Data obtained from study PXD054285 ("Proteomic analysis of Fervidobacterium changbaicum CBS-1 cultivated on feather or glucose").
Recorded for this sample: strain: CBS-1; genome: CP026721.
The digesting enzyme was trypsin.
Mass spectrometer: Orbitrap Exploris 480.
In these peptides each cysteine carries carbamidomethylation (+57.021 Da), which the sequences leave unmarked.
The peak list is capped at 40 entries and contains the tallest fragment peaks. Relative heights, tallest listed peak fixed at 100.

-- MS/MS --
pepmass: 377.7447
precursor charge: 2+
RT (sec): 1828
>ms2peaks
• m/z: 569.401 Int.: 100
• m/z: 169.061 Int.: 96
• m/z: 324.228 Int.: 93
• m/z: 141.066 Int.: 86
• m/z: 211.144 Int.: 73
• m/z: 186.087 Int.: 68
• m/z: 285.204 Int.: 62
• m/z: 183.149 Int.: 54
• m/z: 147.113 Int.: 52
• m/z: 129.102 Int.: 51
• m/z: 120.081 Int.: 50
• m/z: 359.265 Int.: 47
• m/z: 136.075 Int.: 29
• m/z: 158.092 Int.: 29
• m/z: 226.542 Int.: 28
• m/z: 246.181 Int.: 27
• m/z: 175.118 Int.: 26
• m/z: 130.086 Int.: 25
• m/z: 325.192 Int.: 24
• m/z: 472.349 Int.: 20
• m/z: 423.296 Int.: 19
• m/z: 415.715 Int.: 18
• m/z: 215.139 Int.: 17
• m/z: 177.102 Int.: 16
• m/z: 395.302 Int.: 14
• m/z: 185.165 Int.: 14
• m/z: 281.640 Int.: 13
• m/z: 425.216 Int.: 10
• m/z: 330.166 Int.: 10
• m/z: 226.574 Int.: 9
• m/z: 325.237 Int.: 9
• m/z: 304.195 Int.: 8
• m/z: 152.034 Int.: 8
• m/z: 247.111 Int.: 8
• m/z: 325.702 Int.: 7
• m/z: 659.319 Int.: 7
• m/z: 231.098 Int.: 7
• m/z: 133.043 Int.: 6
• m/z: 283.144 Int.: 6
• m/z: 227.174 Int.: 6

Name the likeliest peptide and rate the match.
ANPILVK
Match probability: 99%

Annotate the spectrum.
569.401 y5+
169.061 b2-NH3+
324.228 int(PIL)
211.144 int(PI)
186.087 b2+
285.204 y5++
183.149 int(PI-CO)
147.113 y1+
129.102 y1-H2O+
359.265 y3+
158.092 a2+
246.181 y2+
130.086 y1-NH3+
472.349 y4+
423.296 int(PILV)
227.174 int(IL)

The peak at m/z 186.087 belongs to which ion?
The annotation at m/z 186.087 is b2+, which stands for the first 2 residues (AN), charge 1+.